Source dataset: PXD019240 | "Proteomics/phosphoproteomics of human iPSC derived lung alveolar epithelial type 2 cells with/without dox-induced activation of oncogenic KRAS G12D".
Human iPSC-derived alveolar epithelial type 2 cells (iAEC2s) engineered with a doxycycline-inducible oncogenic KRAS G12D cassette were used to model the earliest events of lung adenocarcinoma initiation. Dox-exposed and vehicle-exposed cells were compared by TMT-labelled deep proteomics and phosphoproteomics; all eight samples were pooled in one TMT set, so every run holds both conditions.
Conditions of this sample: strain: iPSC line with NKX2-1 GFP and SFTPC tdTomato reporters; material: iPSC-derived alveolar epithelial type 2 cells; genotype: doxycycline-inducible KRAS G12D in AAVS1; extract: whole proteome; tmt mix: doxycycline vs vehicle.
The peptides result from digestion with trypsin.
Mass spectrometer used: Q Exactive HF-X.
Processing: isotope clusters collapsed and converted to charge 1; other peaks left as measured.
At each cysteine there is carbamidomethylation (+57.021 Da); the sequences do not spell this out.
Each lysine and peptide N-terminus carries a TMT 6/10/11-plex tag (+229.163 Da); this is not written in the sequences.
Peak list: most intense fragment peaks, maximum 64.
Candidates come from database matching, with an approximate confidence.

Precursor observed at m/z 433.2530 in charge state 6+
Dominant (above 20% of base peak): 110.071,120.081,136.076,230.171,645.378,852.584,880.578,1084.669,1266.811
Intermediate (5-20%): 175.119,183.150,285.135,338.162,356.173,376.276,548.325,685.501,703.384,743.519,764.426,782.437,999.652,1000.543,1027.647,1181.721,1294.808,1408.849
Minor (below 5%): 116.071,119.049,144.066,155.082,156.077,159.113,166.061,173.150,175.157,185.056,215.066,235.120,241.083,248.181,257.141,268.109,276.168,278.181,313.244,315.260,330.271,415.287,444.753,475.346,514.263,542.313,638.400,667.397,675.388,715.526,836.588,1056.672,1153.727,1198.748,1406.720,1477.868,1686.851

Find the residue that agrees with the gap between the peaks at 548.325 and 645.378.
It works out to 97.053, which fits proline (P) (residue mass 97.053).

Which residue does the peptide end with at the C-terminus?
K, that is, lysine.

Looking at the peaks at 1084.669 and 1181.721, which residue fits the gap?
For a gap of 97.052, the match is proline (P), with residue mass 97.053.

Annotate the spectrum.
376.276 [y1 +K]; 548.325 [y3 +DG]; 645.378 [y4 +P]; 782.437 [y5 +H]; 1000.543 [y7 +AF]; 743.519 [b3 +VKG]; 880.578 [b4 +H]; 1027.647 [b5 +F]; 1084.669 [b6 +G]; 1181.721 [b7 +P]; 1294.808 [b8 +I]; 1408.849 [b9 +N]; 415.287 [y2-H2O]; 764.426 [y5-H2O]; 1477.868 [b10-H2O]; 715.526 [a3]; 852.584 [a4]; 999.652 [a5]; 1056.672 [a6]; 1153.727 [a7]; 1266.811 [a8]; 155.082 [int. GP]; 235.120 [int. HP]; 257.141 [int. HF-CO]; 285.135 [int. HF]; 356.173 [int. AFH]; 110.071 [imm. H]; 120.081 [imm. F]; 230.171 [cleaved tag]

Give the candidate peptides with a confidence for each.
VKGHFGPINSVAFHPDGK
Posterior probability: 99%
Other contenders: -

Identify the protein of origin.
Eukaryotic translation initiation factor 3 subunit I (EIF3I, Q13347), residues 281 to 298.